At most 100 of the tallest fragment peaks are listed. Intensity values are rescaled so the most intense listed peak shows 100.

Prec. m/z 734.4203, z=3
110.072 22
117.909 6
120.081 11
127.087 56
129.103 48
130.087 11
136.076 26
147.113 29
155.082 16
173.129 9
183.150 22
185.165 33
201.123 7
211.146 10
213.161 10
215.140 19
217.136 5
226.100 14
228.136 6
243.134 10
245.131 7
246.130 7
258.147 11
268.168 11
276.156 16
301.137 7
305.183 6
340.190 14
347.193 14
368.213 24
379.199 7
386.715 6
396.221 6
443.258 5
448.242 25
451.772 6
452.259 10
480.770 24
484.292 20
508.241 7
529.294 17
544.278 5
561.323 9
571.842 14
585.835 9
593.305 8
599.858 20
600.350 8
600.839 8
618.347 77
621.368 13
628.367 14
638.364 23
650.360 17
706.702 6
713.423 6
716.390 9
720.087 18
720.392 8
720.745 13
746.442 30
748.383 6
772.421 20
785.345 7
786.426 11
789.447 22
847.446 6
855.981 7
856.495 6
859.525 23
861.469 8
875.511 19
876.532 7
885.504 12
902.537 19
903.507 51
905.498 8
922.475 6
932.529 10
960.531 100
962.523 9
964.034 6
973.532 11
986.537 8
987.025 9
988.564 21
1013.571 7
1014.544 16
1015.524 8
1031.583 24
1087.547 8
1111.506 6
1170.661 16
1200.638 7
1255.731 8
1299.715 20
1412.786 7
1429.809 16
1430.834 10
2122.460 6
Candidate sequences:
  VLDRPGPPAGPLEIK[Carbamyl]GLTAEK: probable, 90%
Modifications: carbamylation on K15
Chemical formula: C98H165N27O30
Share of listed intensity explained: 63%
Cleavages seen: 16 of 20
Protein match: Titin (TTN, A0ABM5EUM0)
Residues: 27952-27972
Protein's organism: Pogona vitticeps
What each peak is: 147.113: y1, 276.156: y2, 347.193: y3, 448.242: y4, 561.323: y5, 618.347: y6, 789.447: y7, 902.537: y8, 451.772: y8++, 1031.583: y9, 621.368: y11++, 213.161: b2, 484.292: b4, 638.364: b6, 368.213: b7++, 903.507: b9, 452.259: b9++, 960.531: b10, 480.770: b10++, 529.294: b11++, 1170.661: b12, 585.835: b12++, 1299.715: b13, 650.360: b13++, 1412.786: b14, 129.103: y1-H2O, 130.087: y1-NH3, 258.147: y2-H2O, 772.421: y7-NH3, 386.715: y7-NH3++, 1013.571: y9-H2O, 1014.544: y9-NH3, 986.537: y19-NH3++, 885.504: b9-H2O, 443.258: b9-H2O++, 185.165: a2, 875.511: a9, 127.087: int PG-CO, 155.082: int PG, 183.150: int PL-CO, 211.146: int PL, 215.140: int LT, 243.134: int LE, 268.168: int GPL, 340.190: int PLE

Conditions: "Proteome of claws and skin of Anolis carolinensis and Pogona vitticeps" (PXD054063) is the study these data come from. Species listed for the study: Anolis carolinensis and Pogona vitticeps. The sample: material: back skin. The proteins underwent trypsin digestion. The fragmentation method was HCD, and the measurements were made on Orbitrap Exploris 480.